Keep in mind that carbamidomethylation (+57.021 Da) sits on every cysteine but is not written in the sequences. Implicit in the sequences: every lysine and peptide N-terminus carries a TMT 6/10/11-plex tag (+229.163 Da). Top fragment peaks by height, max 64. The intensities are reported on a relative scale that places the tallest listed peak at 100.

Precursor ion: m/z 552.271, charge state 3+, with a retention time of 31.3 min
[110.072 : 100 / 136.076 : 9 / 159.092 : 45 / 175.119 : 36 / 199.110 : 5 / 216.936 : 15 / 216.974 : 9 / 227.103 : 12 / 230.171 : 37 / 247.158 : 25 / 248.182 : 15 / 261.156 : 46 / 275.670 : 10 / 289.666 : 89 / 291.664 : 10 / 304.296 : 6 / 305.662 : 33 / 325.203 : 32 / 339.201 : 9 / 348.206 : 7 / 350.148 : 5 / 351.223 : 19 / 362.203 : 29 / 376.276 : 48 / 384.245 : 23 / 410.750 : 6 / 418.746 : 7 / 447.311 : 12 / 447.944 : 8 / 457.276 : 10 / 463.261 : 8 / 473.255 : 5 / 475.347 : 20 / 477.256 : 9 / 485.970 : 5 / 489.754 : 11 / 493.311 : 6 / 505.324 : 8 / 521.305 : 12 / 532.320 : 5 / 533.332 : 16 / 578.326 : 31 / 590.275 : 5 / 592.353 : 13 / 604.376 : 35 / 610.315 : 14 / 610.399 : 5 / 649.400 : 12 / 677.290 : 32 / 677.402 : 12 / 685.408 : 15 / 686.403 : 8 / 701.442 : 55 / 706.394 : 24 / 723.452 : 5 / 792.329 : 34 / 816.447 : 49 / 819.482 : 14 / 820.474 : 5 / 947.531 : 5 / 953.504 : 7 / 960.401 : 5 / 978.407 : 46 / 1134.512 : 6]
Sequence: PGHGVWDSNWDR - very high
PTMs: only the fixed ones
Elemental formula: C71[13C]4H104N21[15N]O21
Theoretical neutral mass: 1653.7851 Da
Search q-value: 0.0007
Observed mass: 1653.791 Da
Residues whose order the peaks leave open: P1-G2, N9-D11
Peak labels:
175.12,y1
590.28,y4
792.33,y6
978.41,y7
384.25,b2
521.31,b3
261.16,b3++
578.33,b4
289.67,b4++
677.40,b5
339.20,b5++
489.75,b7++
960.40,y7-H2O
493.31,a3
649.40,a5
110.07,imm. H
159.09,imm. W
230.17,intact tag

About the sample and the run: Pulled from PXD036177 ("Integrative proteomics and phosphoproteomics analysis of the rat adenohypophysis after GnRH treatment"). Sample species: Rattus norvegicus. Sample conditions: material: adenohypophysis; multiplexed conditions: negative control and GnRH (gonadorelin) treated. The peptides result from digestion with trypsin. The instrument was Q Exactive HF, and the fragmentation method was HCD.